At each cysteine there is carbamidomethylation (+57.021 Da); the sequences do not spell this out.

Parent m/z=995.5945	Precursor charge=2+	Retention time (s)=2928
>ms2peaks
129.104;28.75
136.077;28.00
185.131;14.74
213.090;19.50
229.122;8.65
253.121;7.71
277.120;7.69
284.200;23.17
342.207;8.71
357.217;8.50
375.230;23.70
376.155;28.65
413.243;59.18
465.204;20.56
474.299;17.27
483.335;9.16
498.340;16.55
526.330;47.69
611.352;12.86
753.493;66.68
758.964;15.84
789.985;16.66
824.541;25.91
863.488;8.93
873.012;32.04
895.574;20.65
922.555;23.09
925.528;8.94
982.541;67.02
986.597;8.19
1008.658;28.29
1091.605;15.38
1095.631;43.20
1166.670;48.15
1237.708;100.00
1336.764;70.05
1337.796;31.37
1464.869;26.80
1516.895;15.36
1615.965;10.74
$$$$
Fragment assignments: 375.230 is y3 +EVK; 474.299 is y4 +V; 611.352 is y5 +H; 925.528 is y8 +SNL; 982.541 is y9 +G; 1095.631 is y10 +L; 1166.670 is y11 +A; 1237.708 is y12 +A; 1336.764 is y13 +V; 1464.869 is y14 +K; 185.131 is b2 +AL; 284.200 is b3 +V; 413.243 is b4 +E; 526.330 is b5 +L; 753.493 is b7 +KV; 824.541 is b8 +A; 895.574 is b9 +A; 1008.658 is b10 +L; 1516.895 is b15; 758.964 is b15++; 1615.965 is b16 +V; 873.012 is b17++ +E; 922.555 is b18++ +V; 129.104 is y1-H2O; 357.217 is y3-H2O; 986.597 is precursor-H2O++; 229.122 is internal VE; 342.207 is internal LVE
ID: ALVELKVAALGSNLHVEVK, probability 99%
Calculated mass: 1989.1623 Da; Precursor mass error: +6.1 ppm; Share of listed intensity explained: 80%; From protein: Butyrophilin subfamily 3 member A2 (BTN3A2, P78410); Taxon: Homo sapiens; Observed mass: 1989.174 Da

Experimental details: The biological material was derived from Homo sapiens. Digest: trypsin. Fragmented by HCD.